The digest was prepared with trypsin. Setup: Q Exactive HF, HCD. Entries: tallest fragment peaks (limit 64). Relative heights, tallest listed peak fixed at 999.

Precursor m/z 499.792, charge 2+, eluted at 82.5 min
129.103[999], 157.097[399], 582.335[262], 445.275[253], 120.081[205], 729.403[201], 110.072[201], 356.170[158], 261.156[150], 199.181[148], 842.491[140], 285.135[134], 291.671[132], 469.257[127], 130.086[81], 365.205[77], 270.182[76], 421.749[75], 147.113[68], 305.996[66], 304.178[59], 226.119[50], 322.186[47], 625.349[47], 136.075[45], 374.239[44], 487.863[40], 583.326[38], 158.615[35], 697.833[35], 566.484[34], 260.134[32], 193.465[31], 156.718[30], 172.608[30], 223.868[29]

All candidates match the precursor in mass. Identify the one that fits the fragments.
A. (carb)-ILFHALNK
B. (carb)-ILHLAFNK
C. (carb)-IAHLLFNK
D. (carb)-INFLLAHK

The answer is A. Matched b and y ions per candidate: 13 for A, 8 for B, 5 for C and 4 for D.

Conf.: good, 90%
Fragment annotation: a1 = 129.103, b1 = 157.097, y5 = 582.335, y4 = 445.275, imm. F = 120.081, y6 = 729.403, imm. H = 110.072, internal FHA = 356.170, y2 = 261.156, y7 = 842.491, internal FH = 285.135, y5^2+ = 291.671, internal LFHA = 469.257, y1-NH3 = 130.086, y6^2+ = 365.205, b2 = 270.182, y7^2+ = 421.749, y1 = 147.113, internal HAL = 322.186, b5 = 625.349, y3 = 374.239